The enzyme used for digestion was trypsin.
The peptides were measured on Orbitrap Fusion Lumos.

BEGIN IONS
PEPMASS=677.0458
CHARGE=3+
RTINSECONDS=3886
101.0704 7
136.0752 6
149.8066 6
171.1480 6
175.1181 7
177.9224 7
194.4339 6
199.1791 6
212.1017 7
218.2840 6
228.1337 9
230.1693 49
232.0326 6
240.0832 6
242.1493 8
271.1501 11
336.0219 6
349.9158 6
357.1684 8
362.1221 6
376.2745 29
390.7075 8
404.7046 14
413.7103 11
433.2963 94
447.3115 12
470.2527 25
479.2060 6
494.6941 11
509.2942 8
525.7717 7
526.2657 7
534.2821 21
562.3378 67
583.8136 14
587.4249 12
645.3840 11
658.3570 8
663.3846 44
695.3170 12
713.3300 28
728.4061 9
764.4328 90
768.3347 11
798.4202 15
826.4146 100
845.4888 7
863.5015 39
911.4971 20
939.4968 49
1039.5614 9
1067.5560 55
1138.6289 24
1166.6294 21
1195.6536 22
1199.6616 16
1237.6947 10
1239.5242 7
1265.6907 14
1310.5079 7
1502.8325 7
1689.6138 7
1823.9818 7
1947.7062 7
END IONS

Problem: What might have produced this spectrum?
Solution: NRPNSGSLIQVVTTEGK[TMT6plex] (prob. 0.99)

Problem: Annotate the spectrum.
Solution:
imm(Q): 101.0704
internal PN: 212.1017
internal QV: 228.1337
whole tag: 230.1693
internal IQ: 242.1493
b2: 271.1501
b7(2+): 357.1684
y1: 376.2745
b8-18(2+): 404.7046
b8(2+): 413.7103
y2: 433.2963
b9(2+): 470.2527
b10-17(2+): 525.7717
b10(2+): 534.2821
y3: 562.3378
b11(2+): 583.8136
y4: 663.3846
b7-18: 695.3170
b7: 713.3300
y5: 764.4328
a8: 798.4202
b8: 826.4146
y6-18: 845.4888
y6: 863.5015
a9: 911.4971
b9: 939.4968
a10: 1039.5614
b10: 1067.5560
a11: 1138.6289
b11: 1166.6294
a12: 1237.6947
b12: 1265.6907

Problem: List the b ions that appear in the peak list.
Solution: b2, b7, b8, b9, b10, b11 and b12.